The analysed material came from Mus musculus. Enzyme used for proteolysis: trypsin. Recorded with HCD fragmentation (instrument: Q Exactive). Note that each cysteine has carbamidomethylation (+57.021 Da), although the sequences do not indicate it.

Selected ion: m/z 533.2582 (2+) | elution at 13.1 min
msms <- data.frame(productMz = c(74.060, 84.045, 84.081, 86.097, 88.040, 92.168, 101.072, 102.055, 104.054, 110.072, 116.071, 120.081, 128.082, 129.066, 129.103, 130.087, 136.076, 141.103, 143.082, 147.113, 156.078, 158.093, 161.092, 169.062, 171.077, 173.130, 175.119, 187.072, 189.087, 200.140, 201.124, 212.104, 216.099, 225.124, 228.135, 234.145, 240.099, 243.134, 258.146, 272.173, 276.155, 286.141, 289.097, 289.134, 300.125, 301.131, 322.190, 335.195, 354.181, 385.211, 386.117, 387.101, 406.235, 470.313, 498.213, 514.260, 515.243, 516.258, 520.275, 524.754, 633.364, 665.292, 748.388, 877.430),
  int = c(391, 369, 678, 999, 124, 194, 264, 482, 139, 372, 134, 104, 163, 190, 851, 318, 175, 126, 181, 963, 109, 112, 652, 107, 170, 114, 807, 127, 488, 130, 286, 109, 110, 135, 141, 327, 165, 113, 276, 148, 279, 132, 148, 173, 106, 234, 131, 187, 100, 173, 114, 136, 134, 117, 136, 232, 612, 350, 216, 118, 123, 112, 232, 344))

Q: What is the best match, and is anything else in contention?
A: TSEDISQASK
Confidence: very strong, 99%

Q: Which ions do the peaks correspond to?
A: immonium L/I (86.097), y1 (147.113), y1-H2O (129.103), immonium K-NH3 (84.081), a2 (161.092), b2 (189.087), immonium E (102.055), a1 (74.060), immonium E-H2O (84.045), y8 (877.430), y2 (234.145), y1-NH3 (130.087), immonium Q (101.072), y7 (748.388), y5 (520.275), b2-H2O (171.077), immonium D (88.040), y6 (633.364), b3-H2O (300.125)

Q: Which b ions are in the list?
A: b2.

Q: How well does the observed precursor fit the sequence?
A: The theoretical value, m/z 533.2566, yields a relative error of +3.1 ppm.

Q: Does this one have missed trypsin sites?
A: Zero missed sites.

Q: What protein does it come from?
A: Actin-binding LIM protein 3 (Ablim3, Q69ZX8), residues 460 to 469.